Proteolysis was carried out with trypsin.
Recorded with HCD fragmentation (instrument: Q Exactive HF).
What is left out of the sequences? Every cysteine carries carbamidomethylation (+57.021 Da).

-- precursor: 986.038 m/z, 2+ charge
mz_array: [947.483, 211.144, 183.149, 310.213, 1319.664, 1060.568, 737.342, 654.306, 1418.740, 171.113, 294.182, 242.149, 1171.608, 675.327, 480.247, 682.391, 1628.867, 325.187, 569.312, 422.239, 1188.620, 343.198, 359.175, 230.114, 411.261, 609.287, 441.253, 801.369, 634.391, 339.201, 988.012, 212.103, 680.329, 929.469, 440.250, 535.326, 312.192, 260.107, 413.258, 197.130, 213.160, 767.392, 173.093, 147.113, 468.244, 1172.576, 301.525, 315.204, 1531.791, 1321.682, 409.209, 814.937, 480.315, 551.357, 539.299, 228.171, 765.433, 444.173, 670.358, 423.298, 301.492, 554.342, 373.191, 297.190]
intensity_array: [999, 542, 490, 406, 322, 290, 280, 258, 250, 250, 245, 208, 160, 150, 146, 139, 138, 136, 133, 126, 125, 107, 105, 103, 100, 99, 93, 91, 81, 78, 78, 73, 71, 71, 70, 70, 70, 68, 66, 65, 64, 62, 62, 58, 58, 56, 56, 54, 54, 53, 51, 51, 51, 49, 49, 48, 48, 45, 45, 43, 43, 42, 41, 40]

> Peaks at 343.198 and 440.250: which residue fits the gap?
Gap: 97.052 | Match: proline (P) | Residue mass: 97.053

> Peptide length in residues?
A total of 19 residues.

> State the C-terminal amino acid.
Lysine, written K.

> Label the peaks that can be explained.
y9 947.483; int PI 211.144; int PI-CO 183.149; int PIV 310.213; y12 1319.664; y10 1060.568; y7 737.342; y13 1418.740; b2 171.113; y2 294.182; b3 242.149; y11-NH3 1171.608; y4 480.247; int PIVMQL 682.391; y15 1628.867; b4-H2O 325.187; int PIVMQ 569.312; b5-H2O 422.239; y11 1188.620; b4 343.198; int VMQ 359.175; int GAT 230.114; int TPIV 411.261; y5 609.287; int PIVM 441.253; b7-H2O 634.391; int QLP 339.201; int GAT-H2O 212.103; y6 680.329; y9-H2O 929.469; b5 440.250; b6-H2O 535.326; int TPI 312.192; int MQ 260.107; int IV 213.160; int AT 173.093; y1 147.113; int PIGAE 468.244; a4 315.204; y3 409.209; y15(2+) 814.937; b8-H2O 765.433; int MQL 373.191

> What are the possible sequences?
LGATPIVMQLPIGAEADFK
ID confidence: near certain